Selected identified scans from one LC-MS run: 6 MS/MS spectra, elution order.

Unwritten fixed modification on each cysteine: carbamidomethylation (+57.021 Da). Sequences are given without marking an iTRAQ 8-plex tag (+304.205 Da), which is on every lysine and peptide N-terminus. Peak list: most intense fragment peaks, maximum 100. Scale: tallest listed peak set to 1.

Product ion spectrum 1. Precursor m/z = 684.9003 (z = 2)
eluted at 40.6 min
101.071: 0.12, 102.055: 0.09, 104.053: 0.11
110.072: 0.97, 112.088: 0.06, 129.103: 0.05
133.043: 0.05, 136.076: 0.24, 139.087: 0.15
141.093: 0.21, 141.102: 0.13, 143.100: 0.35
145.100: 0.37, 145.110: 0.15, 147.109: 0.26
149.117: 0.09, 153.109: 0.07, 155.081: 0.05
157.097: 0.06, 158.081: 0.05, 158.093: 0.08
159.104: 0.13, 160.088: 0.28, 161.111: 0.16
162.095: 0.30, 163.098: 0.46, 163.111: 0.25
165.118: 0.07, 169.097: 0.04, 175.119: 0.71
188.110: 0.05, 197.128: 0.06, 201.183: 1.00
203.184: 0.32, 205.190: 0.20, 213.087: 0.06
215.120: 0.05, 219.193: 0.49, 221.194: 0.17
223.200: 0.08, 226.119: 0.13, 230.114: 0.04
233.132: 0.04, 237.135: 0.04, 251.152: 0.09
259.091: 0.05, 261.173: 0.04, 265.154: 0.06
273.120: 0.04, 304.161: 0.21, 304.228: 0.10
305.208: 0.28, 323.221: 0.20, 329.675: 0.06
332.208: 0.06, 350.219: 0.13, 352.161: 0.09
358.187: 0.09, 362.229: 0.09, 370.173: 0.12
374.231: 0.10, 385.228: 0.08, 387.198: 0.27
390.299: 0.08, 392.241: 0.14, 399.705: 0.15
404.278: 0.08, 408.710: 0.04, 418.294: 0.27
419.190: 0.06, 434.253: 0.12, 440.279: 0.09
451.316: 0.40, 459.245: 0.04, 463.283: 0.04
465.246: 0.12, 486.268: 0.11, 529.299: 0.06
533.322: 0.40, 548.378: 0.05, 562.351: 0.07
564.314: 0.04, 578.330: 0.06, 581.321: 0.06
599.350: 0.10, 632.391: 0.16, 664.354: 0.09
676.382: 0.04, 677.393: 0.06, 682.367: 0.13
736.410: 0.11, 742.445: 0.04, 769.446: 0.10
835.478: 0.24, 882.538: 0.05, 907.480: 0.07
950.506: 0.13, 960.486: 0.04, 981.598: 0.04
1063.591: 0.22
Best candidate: IDVHLVPDR selected as M+1
Est. probability: 99%
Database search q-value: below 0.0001 | Organism: Homo sapiens | Order taken from the database: P7-D8
Peak annotations: imm(H) (110.072); y1 (175.119); b2 (533.322); b1 (418.294); y3 (387.198); y7 (835.478); b3 (632.391); y8 (950.506); internal VHL (350.219); y3-NH3 (370.173); internal DVHL (465.246); y4 (486.268); y6 (736.410); b4 (769.446); y5 (599.350); internal DVH (352.161); y1-NH3 (158.093); b4^2+ (385.228); a1 (390.299); imm(R-NH3) (112.088); b5 (882.538); b6 (981.598); y2-NH3 (273.120)

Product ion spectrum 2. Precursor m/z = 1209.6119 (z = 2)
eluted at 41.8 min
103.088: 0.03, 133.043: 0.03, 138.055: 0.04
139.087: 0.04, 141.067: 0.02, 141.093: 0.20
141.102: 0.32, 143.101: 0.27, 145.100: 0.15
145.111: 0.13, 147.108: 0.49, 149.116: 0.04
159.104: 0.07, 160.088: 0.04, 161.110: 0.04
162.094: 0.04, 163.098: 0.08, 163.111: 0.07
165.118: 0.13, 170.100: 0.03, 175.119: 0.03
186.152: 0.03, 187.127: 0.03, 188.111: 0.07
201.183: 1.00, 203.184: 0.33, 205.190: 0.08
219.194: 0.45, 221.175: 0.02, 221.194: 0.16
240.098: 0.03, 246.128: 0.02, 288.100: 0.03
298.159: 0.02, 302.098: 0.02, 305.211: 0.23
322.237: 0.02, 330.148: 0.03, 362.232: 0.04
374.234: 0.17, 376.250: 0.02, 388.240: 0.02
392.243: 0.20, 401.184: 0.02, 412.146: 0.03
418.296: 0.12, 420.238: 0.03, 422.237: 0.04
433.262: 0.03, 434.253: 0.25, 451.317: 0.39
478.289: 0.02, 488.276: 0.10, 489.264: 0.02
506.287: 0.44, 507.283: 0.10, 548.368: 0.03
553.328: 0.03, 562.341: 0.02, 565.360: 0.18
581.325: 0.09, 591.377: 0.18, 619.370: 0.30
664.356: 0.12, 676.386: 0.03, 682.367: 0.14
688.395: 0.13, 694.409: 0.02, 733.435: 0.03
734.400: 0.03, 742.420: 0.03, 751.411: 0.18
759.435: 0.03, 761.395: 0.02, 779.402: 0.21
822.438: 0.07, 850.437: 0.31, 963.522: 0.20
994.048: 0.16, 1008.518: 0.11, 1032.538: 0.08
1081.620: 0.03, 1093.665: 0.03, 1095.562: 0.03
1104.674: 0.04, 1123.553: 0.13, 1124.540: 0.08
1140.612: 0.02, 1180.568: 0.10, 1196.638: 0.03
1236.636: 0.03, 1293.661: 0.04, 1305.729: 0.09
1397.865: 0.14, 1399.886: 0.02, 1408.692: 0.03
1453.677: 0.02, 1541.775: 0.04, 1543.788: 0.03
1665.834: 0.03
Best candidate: SNLCALCIGDEQGENK selected as M+2
Est. probability: 99%
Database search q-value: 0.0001 | Organism: Homo sapiens | Order taken from the database: E11-G13
Peak annotations: b2 (506.287); y1 (451.317); b5 (850.437); b3 (619.370); whole tag (305.211); b4 (779.402); b1 (392.243); b6 (963.522); a3 (591.377); y2 (565.360); b7 (1123.553); y6 (1008.518); y8 (1180.568); b2-H2O (488.276); a5 (822.438); b9 (1293.661); b8 (1236.636); a7 (1095.562); y4-NH3 (734.400); b10 (1408.692); y3-H2O (676.386); imm(C(cam)) (133.043); b4-H2O (761.395); y10 (1453.677); y3 (694.409); a2 (478.289); b2-NH3 (489.264); internal GDE (302.098)

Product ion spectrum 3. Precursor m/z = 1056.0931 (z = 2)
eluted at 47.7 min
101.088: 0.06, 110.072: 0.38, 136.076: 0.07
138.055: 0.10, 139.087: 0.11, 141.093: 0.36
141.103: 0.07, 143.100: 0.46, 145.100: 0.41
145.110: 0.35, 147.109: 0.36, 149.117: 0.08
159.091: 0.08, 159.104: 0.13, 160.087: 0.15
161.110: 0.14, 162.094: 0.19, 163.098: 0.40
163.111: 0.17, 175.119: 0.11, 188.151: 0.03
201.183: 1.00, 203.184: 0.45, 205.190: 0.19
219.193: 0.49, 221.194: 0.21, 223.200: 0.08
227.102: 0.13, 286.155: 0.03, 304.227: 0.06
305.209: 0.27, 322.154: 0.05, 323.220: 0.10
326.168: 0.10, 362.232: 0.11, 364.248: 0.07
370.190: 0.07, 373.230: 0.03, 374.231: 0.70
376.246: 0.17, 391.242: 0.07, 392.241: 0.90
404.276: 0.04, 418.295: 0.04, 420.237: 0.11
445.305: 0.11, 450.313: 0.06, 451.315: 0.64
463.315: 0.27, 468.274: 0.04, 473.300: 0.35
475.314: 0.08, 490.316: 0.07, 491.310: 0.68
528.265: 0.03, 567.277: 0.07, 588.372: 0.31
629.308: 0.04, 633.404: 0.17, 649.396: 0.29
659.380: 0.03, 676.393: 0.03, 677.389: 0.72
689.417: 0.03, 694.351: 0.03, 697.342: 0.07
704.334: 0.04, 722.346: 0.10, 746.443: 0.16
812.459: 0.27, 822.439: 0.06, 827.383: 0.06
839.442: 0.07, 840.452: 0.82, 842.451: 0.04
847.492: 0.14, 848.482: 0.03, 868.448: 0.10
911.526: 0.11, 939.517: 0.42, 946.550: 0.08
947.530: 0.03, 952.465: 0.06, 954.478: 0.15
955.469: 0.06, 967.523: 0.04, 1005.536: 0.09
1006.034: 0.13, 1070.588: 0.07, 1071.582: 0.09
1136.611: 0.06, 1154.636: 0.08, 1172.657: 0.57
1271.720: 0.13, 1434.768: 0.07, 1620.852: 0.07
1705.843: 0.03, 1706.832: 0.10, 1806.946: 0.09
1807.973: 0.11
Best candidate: SVWYVPEVTGTHK
Est. probability: 99%
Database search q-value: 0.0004 | Organism: Homo sapiens | Order taken from the database: P6-E7
Peak annotations: b1 (392.241); b4 (840.452); b3 (677.389); b2 (491.310); y1 (451.315); y8 (1172.657); b5 (939.517); imm(H) (110.072); b2-H2O (473.300); y2 (588.372); a3 (649.396); whole tag (305.209); a2 (463.315); a4 (812.459); y4 (746.443); y5 (847.492); y9 (1271.720); internal PE (227.102); a5 (911.526); internal VPE (326.168); imm(W) (159.091); y8-H2O (1154.636); y6 (946.550); imm(Y) (136.076); y10 (1434.768); a1 (364.248); y11 (1620.852); b4-H2O (822.439); b3-H2O (659.380); internal VW (286.155); y3 (689.417)

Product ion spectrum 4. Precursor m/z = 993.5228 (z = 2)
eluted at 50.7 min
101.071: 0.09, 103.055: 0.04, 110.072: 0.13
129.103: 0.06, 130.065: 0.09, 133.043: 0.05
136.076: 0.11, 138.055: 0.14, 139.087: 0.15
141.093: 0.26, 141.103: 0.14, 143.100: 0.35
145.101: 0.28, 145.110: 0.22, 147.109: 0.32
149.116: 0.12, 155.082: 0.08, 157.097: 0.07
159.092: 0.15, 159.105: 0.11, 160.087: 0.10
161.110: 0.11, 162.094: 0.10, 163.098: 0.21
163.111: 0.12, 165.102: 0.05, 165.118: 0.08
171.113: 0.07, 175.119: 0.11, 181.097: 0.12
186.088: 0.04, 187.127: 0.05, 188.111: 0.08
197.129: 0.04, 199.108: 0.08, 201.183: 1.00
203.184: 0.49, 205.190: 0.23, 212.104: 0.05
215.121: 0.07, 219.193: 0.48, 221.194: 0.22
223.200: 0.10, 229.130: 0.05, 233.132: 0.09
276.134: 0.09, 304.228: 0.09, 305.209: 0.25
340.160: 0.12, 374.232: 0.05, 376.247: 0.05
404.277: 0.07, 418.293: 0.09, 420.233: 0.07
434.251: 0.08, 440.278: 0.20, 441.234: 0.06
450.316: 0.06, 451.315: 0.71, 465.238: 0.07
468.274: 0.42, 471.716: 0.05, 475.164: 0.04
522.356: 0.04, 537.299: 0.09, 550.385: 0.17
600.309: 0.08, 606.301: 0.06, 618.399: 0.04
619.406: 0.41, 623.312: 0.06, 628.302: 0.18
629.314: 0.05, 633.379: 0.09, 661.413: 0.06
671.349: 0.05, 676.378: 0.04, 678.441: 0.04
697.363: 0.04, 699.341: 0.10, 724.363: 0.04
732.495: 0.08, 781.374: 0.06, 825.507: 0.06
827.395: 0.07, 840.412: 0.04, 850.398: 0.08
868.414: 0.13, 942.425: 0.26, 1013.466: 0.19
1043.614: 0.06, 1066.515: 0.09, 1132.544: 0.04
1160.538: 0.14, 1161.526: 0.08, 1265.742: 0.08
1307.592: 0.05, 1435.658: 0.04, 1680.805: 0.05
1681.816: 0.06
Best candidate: YCAQDAFFQVK selected as M+1
Est. probability: 99%
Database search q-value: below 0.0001 | Organism: Homo sapiens | Order taken from the database: none
Peak annotations: y1 (451.315); b1 (468.274); b5 (942.425); whole tag (305.209); a1 (440.278); b6 (1013.466); b2 (628.302); y2 (550.385); b7 (1160.538); imm(Y) (136.076); b3 (699.341); imm(Q) (101.071); a2 (600.309); b4 (827.395); y4 (825.507); y3-NH3 (661.413); y6 (1043.614); a3 (671.349); b8 (1307.592); imm(C(cam)) (133.043); b9 (1435.658); y3 (678.441)

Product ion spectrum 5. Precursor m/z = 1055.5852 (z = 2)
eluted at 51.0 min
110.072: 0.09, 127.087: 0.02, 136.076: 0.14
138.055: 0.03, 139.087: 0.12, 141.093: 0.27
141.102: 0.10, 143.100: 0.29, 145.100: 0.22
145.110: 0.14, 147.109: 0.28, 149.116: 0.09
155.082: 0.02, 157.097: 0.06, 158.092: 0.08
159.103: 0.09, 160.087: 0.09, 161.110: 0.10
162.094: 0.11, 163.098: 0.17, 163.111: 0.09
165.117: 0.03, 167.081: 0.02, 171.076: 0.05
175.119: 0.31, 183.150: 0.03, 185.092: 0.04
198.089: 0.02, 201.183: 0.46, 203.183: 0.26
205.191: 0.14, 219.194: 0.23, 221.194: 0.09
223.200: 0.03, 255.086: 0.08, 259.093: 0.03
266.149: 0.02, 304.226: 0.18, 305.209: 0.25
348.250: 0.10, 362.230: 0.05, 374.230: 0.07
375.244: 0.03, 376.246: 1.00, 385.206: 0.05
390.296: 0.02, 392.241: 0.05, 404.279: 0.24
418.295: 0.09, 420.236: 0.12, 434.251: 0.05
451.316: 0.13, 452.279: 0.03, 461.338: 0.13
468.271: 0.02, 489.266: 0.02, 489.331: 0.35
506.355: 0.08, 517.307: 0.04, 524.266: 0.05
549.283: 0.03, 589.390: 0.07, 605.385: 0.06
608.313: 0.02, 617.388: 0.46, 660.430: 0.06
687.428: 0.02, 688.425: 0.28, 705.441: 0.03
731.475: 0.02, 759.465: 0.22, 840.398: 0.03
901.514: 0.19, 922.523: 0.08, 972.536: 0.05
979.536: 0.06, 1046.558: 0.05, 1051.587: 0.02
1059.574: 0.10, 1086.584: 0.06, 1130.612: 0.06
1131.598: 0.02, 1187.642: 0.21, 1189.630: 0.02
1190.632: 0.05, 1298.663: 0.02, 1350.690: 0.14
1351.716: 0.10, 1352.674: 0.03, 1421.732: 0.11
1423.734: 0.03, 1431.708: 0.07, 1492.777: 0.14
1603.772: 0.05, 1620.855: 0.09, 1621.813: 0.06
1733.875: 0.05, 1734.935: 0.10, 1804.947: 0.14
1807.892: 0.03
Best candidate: ALQAAYGASAPSVTSAALR selected as M+1
Est. probability: 99%
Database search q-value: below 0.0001 | Organism: Homo sapiens | Order taken from the database: P11-T14, S15-L18
Peak annotations: b1 (376.246); b3 (617.388); b2 (489.331); y1 (175.119); b4 (688.425); whole tag (305.209); b5 (759.465); y13 (1187.642); y9 (901.514); y14 (1350.690); y16 (1492.777); imm(Y) (136.076); b17-NH3 (1804.947); a2 (461.338); y15 (1421.732); a1 (348.250); y11 (1059.574); y17 (1620.855); b6 (922.523); y1-NH3 (158.092); a3 (589.390); a4 (660.430); internal PS-CO (157.097); y12 (1130.612); b7 (979.536); b10-H2O (1190.632); b16-NH3 (1733.875); y10 (972.536); internal PSVT (385.206); prec-NH3^2+ (1046.558); internal PS (185.092); y5 (517.307); internal PS-H2O (167.081)

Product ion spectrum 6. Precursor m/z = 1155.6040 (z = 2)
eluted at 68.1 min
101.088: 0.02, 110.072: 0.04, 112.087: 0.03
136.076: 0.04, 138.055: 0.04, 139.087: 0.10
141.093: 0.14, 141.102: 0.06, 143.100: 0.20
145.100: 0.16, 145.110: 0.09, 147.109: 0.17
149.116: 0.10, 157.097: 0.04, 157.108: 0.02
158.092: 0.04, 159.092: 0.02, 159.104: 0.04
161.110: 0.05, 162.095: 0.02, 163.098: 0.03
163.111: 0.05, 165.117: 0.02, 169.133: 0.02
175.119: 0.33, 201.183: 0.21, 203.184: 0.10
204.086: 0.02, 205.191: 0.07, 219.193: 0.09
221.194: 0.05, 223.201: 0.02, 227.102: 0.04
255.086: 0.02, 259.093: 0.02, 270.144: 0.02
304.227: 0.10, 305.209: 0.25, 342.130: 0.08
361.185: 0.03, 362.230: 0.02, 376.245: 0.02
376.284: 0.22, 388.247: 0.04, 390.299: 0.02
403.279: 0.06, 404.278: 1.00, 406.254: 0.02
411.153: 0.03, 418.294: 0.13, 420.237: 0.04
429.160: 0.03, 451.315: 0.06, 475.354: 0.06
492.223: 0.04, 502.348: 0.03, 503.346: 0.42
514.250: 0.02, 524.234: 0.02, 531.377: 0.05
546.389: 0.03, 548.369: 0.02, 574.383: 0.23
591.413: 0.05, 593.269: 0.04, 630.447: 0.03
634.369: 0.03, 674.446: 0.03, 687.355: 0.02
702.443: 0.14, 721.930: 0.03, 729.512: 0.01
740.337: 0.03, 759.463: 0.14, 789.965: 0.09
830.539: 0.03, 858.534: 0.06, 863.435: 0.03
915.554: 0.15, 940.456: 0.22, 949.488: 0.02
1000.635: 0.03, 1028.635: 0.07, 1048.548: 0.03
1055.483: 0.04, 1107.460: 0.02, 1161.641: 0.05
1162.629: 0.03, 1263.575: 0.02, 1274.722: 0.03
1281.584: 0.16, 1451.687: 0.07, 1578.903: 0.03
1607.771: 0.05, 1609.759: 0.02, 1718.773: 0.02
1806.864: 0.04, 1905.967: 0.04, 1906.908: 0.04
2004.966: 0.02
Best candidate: VVAQGVGIPEDSIFTMADR selected as M+1
Est. probability: 99%
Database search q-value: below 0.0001 | Organism: Homo sapiens | Order taken from the database: P9-E10, S12-I13, A17-D18
Peak annotations: b1 (404.278); b2 (503.346); y1 (175.119); whole tag (305.209); b3 (574.383); y8 (940.456); a1 (376.284); y11 (1281.584); b7 (915.554); b4 (702.443); b5 (759.463); internal PED (342.130); b8 (1028.635); y13 (1451.687); b6 (858.534); a2 (475.354); y15 (1607.771); y5 (593.269); internal PE (227.102); y9 (1055.483); y1-NH3 (158.092); internal GV (157.097); y4 (492.223); y17 (1806.864); y3 (361.185); internal PEDS (429.160); y6 (740.337); a3 (546.389); imm(R-NH3) (112.087); a6 (830.539); a4 (674.446); y11-H2O (1263.575); y1-H2O (157.108)

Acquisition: Sample species: Homo sapiens. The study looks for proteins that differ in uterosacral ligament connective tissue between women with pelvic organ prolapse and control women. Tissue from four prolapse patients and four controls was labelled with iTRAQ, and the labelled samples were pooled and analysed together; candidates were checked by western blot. Digestion protease: trypsin. Spectrometer: Q Exactive.